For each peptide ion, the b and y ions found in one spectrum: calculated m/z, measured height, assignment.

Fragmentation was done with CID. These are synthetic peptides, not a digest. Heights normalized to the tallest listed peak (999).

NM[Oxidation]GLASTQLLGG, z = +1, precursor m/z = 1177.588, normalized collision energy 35
peak_mz:432.19 | relInt:17 | id:b4
peak_mz:487.29 | relInt:6 | id:y5
peak_mz:503.23 | relInt:58 | id:b5
peak_mz:588.34 | relInt:16 | id:y6
peak_mz:590.26 | relInt:21 | id:b6
peak_mz:675.37 | relInt:52 | id:y7
peak_mz:691.31 | relInt:36 | id:b7
peak_mz:746.40 | relInt:61 | id:y8
peak_mz:819.37 | relInt:142 | id:b8
peak_mz:859.49 | relInt:21 | id:y9
peak_mz:916.51 | relInt:120 | id:y10
peak_mz:932.45 | relInt:440 | id:b9
peak_mz:1045.53 | relInt:999 | id:b10
peak_mz:1063.55 | relInt:52 | id:y11
peak_mz:1102.56 | relInt:362 | id:b11

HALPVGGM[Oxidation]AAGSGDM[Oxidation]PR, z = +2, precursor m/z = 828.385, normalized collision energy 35
peak_mz:272.17 | relInt:34 | id:y2
peak_mz:322.19 | relInt:242 | id:b3
peak_mz:390.20 | relInt:11 | id:b8++
peak_mz:419.21 | relInt:173 | id:y3
peak_mz:419.24 | relInt:173 | id:b4
peak_mz:439.20 | relInt:13 | id:y9++
peak_mz:461.23 | relInt:9 | id:b10++
peak_mz:489.74 | relInt:8 | id:b11++
peak_mz:512.71 | relInt:18 | id:y10++
peak_mz:518.31 | relInt:55 | id:b5
peak_mz:533.26 | relInt:17 | id:b12++
peak_mz:541.22 | relInt:21 | id:y11++
peak_mz:569.73 | relInt:21 | id:y12++
peak_mz:575.33 | relInt:58 | id:b6
peak_mz:591.26 | relInt:108 | id:y5
peak_mz:619.27 | relInt:31 | id:y13++
peak_mz:619.29 | relInt:31 | id:b14++
peak_mz:632.35 | relInt:27 | id:b7
peak_mz:667.79 | relInt:339 | id:y14++
peak_mz:678.29 | relInt:95 | id:y6
peak_mz:692.80 | relInt:210 | id:b15++
peak_mz:724.34 | relInt:609 | id:y15++
peak_mz:735.31 | relInt:168 | id:y7
peak_mz:759.86 | relInt:96 | id:y16++
peak_mz:779.39 | relInt:89 | id:b8
peak_mz:806.35 | relInt:194 | id:y8
peak_mz:850.42 | relInt:22 | id:b9
peak_mz:877.38 | relInt:109 | id:y9
peak_mz:921.46 | relInt:59 | id:b10
peak_mz:978.48 | relInt:32 | id:b11
peak_mz:1024.42 | relInt:128 | id:y10
peak_mz:1065.51 | relInt:42 | id:b12
peak_mz:1081.44 | relInt:114 | id:y11
peak_mz:1122.54 | relInt:22 | id:b13
peak_mz:1138.46 | relInt:136 | id:y12
peak_mz:1237.53 | relInt:219 | id:y13
peak_mz:1237.56 | relInt:219 | id:b14
peak_mz:1334.58 | relInt:999 | id:y14
peak_mz:1384.60 | relInt:89 | id:b15
peak_mz:1447.67 | relInt:166 | id:y15
peak_mz:1481.65 | relInt:194 | id:b16
peak_mz:1518.70 | relInt:29 | id:y16

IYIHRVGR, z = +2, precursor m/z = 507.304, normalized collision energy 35
peak_mz:175.12 | relInt:401 | id:y1
peak_mz:232.14 | relInt:123 | id:y2
peak_mz:244.16 | relInt:225 | id:y4++
peak_mz:264.15 | relInt:16 | id:b4++
peak_mz:277.15 | relInt:601 | id:b2
peak_mz:312.69 | relInt:314 | id:y5++
peak_mz:331.21 | relInt:510 | id:y3
peak_mz:342.20 | relInt:119 | id:b5++
peak_mz:369.23 | relInt:737 | id:y6++
peak_mz:390.24 | relInt:228 | id:b3
peak_mz:420.25 | relInt:298 | id:b7++
peak_mz:450.76 | relInt:999 | id:y7++
peak_mz:487.31 | relInt:237 | id:y4
peak_mz:527.30 | relInt:148 | id:b4
peak_mz:624.37 | relInt:407 | id:y5
peak_mz:683.40 | relInt:354 | id:b5
peak_mz:737.45 | relInt:240 | id:y6
peak_mz:782.47 | relInt:112 | id:b6
peak_mz:839.49 | relInt:430 | id:b7
peak_mz:900.52 | relInt:42 | id:y7

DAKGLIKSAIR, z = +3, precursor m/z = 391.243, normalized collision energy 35
peak_mz:144.61 | relInt:1 | id:y2++
peak_mz:158.09 | relInt:10 | id:b3++
peak_mz:175.12 | relInt:58 | id:y1
peak_mz:180.12 | relInt:9 | id:y3++
peak_mz:186.60 | relInt:2 | id:b4++
peak_mz:187.07 | relInt:40 | id:b2
peak_mz:223.64 | relInt:59 | id:y4++
peak_mz:243.14 | relInt:4 | id:b5++
peak_mz:288.20 | relInt:247 | id:y2
peak_mz:299.68 | relInt:11 | id:b6++
peak_mz:315.17 | relInt:13 | id:b3
peak_mz:344.23 | relInt:37 | id:y6++
peak_mz:359.24 | relInt:208 | id:y3
peak_mz:363.73 | relInt:22 | id:b7++
peak_mz:372.19 | relInt:32 | id:b4
peak_mz:400.77 | relInt:25 | id:y7++
peak_mz:407.25 | relInt:26 | id:b8++
peak_mz:429.28 | relInt:629 | id:y8++
peak_mz:442.76 | relInt:14 | id:b9++
peak_mz:446.27 | relInt:999 | id:y4
peak_mz:485.27 | relInt:212 | id:b5
peak_mz:493.33 | relInt:435 | id:y9++
peak_mz:499.31 | relInt:20 | id:b10++
peak_mz:574.37 | relInt:131 | id:y5
peak_mz:598.36 | relInt:347 | id:b6
peak_mz:687.45 | relInt:9 | id:y6
peak_mz:726.45 | relInt:38 | id:b7
peak_mz:800.54 | relInt:2 | id:y7
peak_mz:813.48 | relInt:1 | id:b8
peak_mz:857.56 | relInt:6 | id:y8
peak_mz:884.52 | relInt:1 | id:b9

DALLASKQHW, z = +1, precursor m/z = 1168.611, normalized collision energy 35
peak_mz:342.16 | relInt:30 | id:y2
peak_mz:413.24 | relInt:53 | id:b4
peak_mz:470.21 | relInt:20 | id:y3
peak_mz:484.28 | relInt:89 | id:b5
peak_mz:571.31 | relInt:108 | id:b6
peak_mz:598.31 | relInt:79 | id:y4
peak_mz:685.34 | relInt:213 | id:y5
peak_mz:699.40 | relInt:63 | id:b7
peak_mz:756.38 | relInt:164 | id:y6
peak_mz:827.46 | relInt:728 | id:b8
peak_mz:869.46 | relInt:131 | id:y7
peak_mz:964.52 | relInt:999 | id:b9
peak_mz:982.55 | relInt:239 | id:y8
peak_mz:1053.58 | relInt:554 | id:y9

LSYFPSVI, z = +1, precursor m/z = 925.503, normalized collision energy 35
peak_mz:318.20 | relInt:15 | id:y3
peak_mz:364.19 | relInt:16 | id:b3
peak_mz:415.26 | relInt:999 | id:y4
peak_mz:511.26 | relInt:61 | id:b4
peak_mz:562.32 | relInt:241 | id:y5
peak_mz:608.31 | relInt:41 | id:b5
peak_mz:695.34 | relInt:60 | id:b6
peak_mz:725.39 | relInt:91 | id:y6
peak_mz:794.41 | relInt:484 | id:b7
peak_mz:812.42 | relInt:26 | id:y7

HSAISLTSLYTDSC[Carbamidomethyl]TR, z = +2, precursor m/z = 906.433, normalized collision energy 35
peak_mz:276.17 | relInt:16 | id:y2
peak_mz:296.14 | relInt:72 | id:b3
peak_mz:399.21 | relInt:13 | id:b8++
peak_mz:409.22 | relInt:213 | id:b4
peak_mz:436.20 | relInt:43 | id:y3
peak_mz:496.25 | relInt:92 | id:b5
peak_mz:508.23 | relInt:15 | id:y8++
peak_mz:523.23 | relInt:864 | id:y4
peak_mz:537.28 | relInt:6 | id:b10++
peak_mz:551.75 | relInt:4 | id:y9++
peak_mz:602.27 | relInt:7 | id:y10++
peak_mz:609.34 | relInt:219 | id:b6
peak_mz:638.26 | relInt:210 | id:y5
peak_mz:645.32 | relInt:20 | id:b12++
peak_mz:702.33 | relInt:32 | id:y12++
peak_mz:710.38 | relInt:199 | id:b7
peak_mz:739.30 | relInt:435 | id:y6
peak_mz:758.87 | relInt:16 | id:y13++
peak_mz:794.39 | relInt:15 | id:y14++
peak_mz:797.42 | relInt:174 | id:b8
peak_mz:819.38 | relInt:20 | id:b15++
peak_mz:837.90 | relInt:47 | id:y15++
peak_mz:902.37 | relInt:24 | id:y7
peak_mz:910.50 | relInt:31 | id:b9
peak_mz:1015.45 | relInt:360 | id:y8
peak_mz:1073.56 | relInt:328 | id:b10
peak_mz:1102.48 | relInt:782 | id:y9
peak_mz:1174.61 | relInt:107 | id:b11
peak_mz:1203.53 | relInt:999 | id:y10
peak_mz:1289.64 | relInt:318 | id:b12
peak_mz:1316.62 | relInt:286 | id:y11
peak_mz:1376.67 | relInt:37 | id:b13
peak_mz:1403.65 | relInt:866 | id:y12
peak_mz:1516.73 | relInt:254 | id:y13
peak_mz:1536.70 | relInt:25 | id:b14
peak_mz:1587.77 | relInt:449 | id:y14
peak_mz:1637.75 | relInt:36 | id:b15
peak_mz:1674.80 | relInt:103 | id:y15

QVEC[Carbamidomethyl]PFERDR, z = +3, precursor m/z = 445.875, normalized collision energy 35
peak_mz:175.12 | relInt:75 | id:y1
peak_mz:223.63 | relInt:24 | id:y3++
peak_mz:228.13 | relInt:26 | id:b2
peak_mz:288.15 | relInt:22 | id:y4++
peak_mz:290.15 | relInt:76 | id:y2
peak_mz:357.18 | relInt:76 | id:b3
peak_mz:361.68 | relInt:32 | id:y5++
peak_mz:410.21 | relInt:999 | id:y6++
peak_mz:446.25 | relInt:1 | id:y3
peak_mz:490.22 | relInt:556 | id:y7++
peak_mz:517.21 | relInt:7 | id:b4
peak_mz:523.74 | relInt:21 | id:b8++
peak_mz:554.75 | relInt:482 | id:y8++
peak_mz:581.25 | relInt:36 | id:b9++
peak_mz:604.28 | relInt:41 | id:y9++
peak_mz:614.26 | relInt:2 | id:b5
peak_mz:722.36 | relInt:1 | id:y5
peak_mz:761.33 | relInt:4 | id:b6
peak_mz:890.37 | relInt:1 | id:b7

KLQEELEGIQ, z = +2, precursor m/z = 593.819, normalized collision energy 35
peak_mz:242.19 | relInt:11 | id:b2
peak_mz:260.16 | relInt:27 | id:y2
peak_mz:317.18 | relInt:78 | id:y3
peak_mz:370.24 | relInt:43 | id:b3
peak_mz:371.21 | relInt:9 | id:b6++
peak_mz:435.73 | relInt:2 | id:b7++
peak_mz:446.22 | relInt:136 | id:y4
peak_mz:464.24 | relInt:35 | id:b8++
peak_mz:499.29 | relInt:58 | id:b4
peak_mz:520.78 | relInt:206 | id:b9++
peak_mz:559.31 | relInt:91 | id:y5
peak_mz:628.33 | relInt:88 | id:b5
peak_mz:688.35 | relInt:44 | id:y6
peak_mz:741.41 | relInt:214 | id:b6
peak_mz:817.39 | relInt:66 | id:y7
peak_mz:870.46 | relInt:300 | id:b7
peak_mz:927.48 | relInt:160 | id:b8
peak_mz:945.45 | relInt:31 | id:y8
peak_mz:1040.56 | relInt:999 | id:b9
peak_mz:1058.54 | relInt:5 | id:y9

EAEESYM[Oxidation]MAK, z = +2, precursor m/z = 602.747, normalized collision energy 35
peak_mz:201.09 | relInt:74 | id:b2
peak_mz:218.15 | relInt:136 | id:y2
peak_mz:330.13 | relInt:35 | id:b3
peak_mz:330.15 | relInt:35 | id:y5++
peak_mz:349.19 | relInt:303 | id:y3
peak_mz:438.19 | relInt:251 | id:y7++
peak_mz:459.17 | relInt:95 | id:b4
peak_mz:496.23 | relInt:446 | id:y4
peak_mz:502.71 | relInt:299 | id:y8++
peak_mz:538.23 | relInt:578 | id:y9++
peak_mz:546.20 | relInt:140 | id:b5
peak_mz:659.29 | relInt:561 | id:y5
peak_mz:709.27 | relInt:5 | id:b6
peak_mz:746.32 | relInt:999 | id:y6
peak_mz:856.30 | relInt:19 | id:b7
peak_mz:875.36 | relInt:566 | id:y7
peak_mz:987.34 | relInt:85 | id:b8
peak_mz:1004.41 | relInt:257 | id:y8
peak_mz:1058.38 | relInt:187 | id:b9
peak_mz:1075.44 | relInt:92 | id:y9